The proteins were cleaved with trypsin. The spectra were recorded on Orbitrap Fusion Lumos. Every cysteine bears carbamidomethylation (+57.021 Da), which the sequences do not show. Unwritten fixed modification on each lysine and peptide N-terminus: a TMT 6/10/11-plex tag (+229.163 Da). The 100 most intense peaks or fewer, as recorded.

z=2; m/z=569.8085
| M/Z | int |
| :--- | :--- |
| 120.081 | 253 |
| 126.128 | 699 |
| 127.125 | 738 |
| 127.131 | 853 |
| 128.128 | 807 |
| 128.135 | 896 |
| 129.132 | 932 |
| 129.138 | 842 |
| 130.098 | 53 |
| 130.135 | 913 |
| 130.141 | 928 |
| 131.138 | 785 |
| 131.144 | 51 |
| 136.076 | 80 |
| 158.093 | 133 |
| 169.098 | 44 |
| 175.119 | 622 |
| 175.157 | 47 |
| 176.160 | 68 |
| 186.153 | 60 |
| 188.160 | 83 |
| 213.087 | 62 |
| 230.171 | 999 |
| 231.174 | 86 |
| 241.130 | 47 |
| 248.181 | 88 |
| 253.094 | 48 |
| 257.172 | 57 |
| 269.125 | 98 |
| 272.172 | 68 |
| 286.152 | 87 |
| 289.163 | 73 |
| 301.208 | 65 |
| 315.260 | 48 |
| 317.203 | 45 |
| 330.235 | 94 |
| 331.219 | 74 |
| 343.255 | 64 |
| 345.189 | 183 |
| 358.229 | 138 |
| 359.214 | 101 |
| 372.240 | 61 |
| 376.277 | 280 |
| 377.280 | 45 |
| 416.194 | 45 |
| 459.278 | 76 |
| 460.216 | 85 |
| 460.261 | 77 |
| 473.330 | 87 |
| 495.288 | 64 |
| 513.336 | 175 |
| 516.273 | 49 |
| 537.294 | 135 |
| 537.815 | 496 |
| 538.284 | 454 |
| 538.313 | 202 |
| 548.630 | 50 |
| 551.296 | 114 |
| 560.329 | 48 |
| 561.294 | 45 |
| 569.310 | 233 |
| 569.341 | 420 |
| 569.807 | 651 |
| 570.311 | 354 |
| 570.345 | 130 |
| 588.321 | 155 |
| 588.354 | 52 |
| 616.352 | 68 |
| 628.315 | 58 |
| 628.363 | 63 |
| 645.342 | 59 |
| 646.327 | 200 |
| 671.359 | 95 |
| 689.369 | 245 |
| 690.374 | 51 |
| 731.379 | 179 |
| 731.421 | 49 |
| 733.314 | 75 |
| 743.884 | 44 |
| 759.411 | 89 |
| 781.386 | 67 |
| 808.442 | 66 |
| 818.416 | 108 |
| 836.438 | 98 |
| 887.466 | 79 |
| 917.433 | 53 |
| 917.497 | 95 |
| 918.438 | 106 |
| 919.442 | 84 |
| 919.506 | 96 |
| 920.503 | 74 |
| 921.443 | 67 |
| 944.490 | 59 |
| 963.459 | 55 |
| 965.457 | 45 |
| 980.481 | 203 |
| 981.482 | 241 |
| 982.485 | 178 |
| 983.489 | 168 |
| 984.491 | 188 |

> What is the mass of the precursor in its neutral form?
With 1.00728 as the proton mass, (m/z − 1.00728) × 2 = 1137.602 Da.

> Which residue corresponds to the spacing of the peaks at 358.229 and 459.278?
A difference of 101.049 is observed; it matches threonine (T), residue mass 101.048.

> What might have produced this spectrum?
QTETFQR
Posterior probability: 98%
Lower-ranked matches: none in contention

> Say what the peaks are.
175.119: y1
551.296: y4
781.386: y6
358.229: b1
459.278: b2
588.321: b3
689.369: b4
836.438: b5
158.093: y1-17
286.152: y2-17
671.359: b4-18
330.235: a1
560.329: a3
808.442: a5
561.294: precursor-17(2+)
569.807: precursor(2+)
120.081: imm(F)
230.171: tag ion
126.128: tag reporter
127.125: tag reporter
127.131: tag reporter
128.128: tag reporter
128.135: tag reporter
129.132: tag reporter
129.138: tag reporter
130.135: tag reporter
130.141: tag reporter
131.138: tag reporter
131.144: tag reporter
231.174: tag ion isotope
570.311: precursor(2+) isotope
690.374: b4 isotope
Looks chimeric with: TEEGLQGHDHK (3+), giving y1 376.277, b2 460.261, y2 513.336, y3 628.363, b4 646.327, b5 759.411, b6 887.466, b7 944.490